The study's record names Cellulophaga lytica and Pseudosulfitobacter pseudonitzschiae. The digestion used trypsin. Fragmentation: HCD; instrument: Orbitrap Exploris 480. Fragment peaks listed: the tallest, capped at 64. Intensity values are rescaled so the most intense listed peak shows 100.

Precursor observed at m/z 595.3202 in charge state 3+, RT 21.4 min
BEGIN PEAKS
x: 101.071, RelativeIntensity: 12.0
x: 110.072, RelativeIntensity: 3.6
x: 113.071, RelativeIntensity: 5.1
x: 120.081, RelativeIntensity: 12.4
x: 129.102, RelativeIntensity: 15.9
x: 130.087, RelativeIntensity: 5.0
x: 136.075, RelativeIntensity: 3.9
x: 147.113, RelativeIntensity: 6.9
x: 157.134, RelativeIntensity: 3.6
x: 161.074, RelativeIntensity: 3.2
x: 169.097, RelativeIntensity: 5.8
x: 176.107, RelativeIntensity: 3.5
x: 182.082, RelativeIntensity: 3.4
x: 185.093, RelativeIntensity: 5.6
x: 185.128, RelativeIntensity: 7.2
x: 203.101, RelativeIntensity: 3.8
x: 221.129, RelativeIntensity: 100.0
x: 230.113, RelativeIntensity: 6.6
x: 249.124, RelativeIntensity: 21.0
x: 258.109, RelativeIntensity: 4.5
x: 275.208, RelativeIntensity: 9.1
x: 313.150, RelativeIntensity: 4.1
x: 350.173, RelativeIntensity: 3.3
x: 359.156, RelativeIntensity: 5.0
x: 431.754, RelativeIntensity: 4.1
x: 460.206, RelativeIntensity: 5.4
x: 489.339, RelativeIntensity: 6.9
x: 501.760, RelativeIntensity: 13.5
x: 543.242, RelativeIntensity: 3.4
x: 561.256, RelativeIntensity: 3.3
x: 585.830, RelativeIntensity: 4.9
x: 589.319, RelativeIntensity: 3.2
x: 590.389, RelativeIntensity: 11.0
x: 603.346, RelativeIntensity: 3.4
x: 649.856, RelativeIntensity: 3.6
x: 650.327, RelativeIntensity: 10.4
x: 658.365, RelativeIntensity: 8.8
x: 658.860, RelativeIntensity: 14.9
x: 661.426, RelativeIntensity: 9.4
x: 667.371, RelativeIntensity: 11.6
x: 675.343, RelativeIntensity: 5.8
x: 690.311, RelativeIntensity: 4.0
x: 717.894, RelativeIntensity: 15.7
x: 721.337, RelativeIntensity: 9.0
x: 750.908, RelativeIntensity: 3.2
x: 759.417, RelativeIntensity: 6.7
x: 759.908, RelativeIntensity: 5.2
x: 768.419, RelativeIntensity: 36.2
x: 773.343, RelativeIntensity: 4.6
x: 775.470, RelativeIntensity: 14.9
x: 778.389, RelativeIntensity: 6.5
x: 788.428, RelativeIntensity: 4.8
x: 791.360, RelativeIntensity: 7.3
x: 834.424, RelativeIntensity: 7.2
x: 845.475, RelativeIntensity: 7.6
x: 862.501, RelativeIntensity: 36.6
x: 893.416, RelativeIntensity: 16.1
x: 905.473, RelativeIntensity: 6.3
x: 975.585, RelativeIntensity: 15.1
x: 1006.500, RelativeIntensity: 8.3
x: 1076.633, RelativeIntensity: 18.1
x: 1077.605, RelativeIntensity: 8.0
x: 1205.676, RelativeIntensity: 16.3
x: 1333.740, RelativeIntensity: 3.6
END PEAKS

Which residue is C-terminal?
K (lysine).

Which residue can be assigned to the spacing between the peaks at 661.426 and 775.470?
Gap: 114.044 | Match: asparagine (N) | Residue mass: 114.043

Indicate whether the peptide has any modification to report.
No, none.

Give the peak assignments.
101.071 (immonium Q), 120.081 (immonium F), 129.102 (y1-18), 130.087 (y1-17), 147.113 (y1), 185.093 (internal TT-18), 203.101 (internal TT), 221.129 (a2), 230.113 (internal TQ), 249.124 (b2), 258.109 (internal QE), 275.208 (y2), 350.173 (b3), 359.156 (internal TQE), 431.754 (y8^2), 460.206 (internal TTQE), 489.339 (y4), 589.319 (precursor-18^3), 590.389 (y5), 603.346 (y11^2), 658.365 (y12-18^2), 658.860 (y12-17^2), 661.426 (y6), 667.371 (y12^2), 690.311 (b6-18), 717.894 (y13^2), 759.417 (y14-18^2), 759.908 (y14-17^2), 768.419 (y14^2), 775.470 (y7), 791.360 (b7-18), 845.475 (y8-17), 862.501 (y8), 975.585 (y9), 1076.633 (y10), 1205.676 (y11), 1333.740 (y12)

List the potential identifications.
TFTTQETLSNATTIKK - very strong

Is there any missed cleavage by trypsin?
1 (after K15).

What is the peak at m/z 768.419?
For m/z 768.419, the assignment is y14^2: the last 14 residues (TTQETLSNATTIKK), charge 2+.